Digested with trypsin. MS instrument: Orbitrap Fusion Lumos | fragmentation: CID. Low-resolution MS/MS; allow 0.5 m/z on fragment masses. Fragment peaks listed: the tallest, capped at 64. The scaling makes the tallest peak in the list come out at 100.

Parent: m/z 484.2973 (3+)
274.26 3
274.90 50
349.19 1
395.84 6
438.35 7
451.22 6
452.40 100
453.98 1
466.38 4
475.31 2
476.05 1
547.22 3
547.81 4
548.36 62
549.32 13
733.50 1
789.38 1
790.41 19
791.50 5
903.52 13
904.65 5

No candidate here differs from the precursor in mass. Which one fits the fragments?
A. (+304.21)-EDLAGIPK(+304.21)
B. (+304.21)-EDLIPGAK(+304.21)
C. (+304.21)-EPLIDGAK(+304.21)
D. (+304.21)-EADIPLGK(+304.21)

A ((+304.21)-EDLAGIPK(+304.21)).

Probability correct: 0.95
Ion assignments: y2²⁺ at 274.90; y1 at 451.22; b6²⁺ at 452.40; y2 at 548.36; b5 at 790.41; b5+i at 791.50; b6 at 903.52; b6+i at 904.65